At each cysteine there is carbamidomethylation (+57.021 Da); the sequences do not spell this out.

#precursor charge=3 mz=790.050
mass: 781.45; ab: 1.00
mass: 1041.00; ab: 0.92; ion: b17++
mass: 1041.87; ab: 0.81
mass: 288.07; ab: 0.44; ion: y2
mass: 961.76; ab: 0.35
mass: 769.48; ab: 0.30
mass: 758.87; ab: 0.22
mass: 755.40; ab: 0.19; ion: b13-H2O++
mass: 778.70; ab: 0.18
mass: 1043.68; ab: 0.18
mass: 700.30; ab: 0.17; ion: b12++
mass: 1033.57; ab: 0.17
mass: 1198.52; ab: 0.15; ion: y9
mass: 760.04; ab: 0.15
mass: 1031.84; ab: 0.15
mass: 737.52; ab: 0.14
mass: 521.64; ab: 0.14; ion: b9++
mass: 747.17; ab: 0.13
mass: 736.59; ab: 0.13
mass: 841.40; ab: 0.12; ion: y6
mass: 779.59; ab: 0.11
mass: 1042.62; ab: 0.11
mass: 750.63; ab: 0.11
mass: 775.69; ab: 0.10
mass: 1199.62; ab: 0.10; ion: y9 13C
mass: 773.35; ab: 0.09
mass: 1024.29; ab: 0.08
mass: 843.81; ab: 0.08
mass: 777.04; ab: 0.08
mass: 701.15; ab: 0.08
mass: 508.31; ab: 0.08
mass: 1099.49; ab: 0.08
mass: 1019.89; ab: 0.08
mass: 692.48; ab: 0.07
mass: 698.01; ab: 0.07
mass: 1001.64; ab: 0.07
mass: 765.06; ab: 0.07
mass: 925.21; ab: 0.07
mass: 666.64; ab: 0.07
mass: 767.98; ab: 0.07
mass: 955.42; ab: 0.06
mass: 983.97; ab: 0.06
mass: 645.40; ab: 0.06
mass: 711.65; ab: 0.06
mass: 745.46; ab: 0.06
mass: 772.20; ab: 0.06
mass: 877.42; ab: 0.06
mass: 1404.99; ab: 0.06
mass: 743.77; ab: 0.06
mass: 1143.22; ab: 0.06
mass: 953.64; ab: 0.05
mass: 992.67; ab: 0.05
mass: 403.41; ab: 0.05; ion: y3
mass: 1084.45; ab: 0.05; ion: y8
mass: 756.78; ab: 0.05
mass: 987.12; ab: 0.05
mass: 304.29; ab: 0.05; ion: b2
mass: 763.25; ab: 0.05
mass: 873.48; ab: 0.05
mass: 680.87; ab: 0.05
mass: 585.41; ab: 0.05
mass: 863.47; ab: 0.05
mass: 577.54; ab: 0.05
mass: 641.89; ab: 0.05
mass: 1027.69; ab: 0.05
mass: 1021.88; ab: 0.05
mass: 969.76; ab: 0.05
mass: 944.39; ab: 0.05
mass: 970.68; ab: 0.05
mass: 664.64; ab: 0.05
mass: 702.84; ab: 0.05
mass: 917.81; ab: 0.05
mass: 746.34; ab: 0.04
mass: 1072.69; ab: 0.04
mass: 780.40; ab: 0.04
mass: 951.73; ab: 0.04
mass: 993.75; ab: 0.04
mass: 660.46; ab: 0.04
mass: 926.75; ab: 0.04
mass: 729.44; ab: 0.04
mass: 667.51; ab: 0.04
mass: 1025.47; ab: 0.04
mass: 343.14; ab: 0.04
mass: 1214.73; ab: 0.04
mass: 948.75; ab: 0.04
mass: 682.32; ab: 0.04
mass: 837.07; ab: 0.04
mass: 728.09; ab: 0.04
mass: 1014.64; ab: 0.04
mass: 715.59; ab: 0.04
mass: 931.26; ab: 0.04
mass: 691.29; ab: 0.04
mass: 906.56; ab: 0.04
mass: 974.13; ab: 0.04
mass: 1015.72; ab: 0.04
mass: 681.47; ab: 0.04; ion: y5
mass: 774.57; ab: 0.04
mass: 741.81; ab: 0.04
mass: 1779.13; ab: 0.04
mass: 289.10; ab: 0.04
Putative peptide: FRHVFGQAVKNDQCYDDIR
Confidence: 99%
Modifications: only the fixed ones; Elemental formula: C103H154N32O31S; Share of listed intensity explained: 23%; From protein: Coronin-1C (Coro1c, Q9WUM4); Precursor neutral mass: 2367.128 Da; Order not shown by the fragments: F1-R2, H3-V9, Y15-D16, I18-R19

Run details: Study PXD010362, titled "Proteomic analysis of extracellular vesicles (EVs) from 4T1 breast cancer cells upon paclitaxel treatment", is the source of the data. The specimen is from Mus musculus. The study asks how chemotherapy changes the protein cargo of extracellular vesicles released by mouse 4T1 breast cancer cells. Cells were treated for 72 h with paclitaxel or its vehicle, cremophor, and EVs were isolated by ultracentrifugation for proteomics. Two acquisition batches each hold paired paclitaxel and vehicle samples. Sample details: strain: 4T1; material: extracellular vesicles; treatment: vehicle (cremophor); time: 72 h; medium: EV-depleted medium with 5% FBS. Acquired on LTQ Orbitrap Elite. Fragment masses are of low resolution, good to about 0.5 m/z.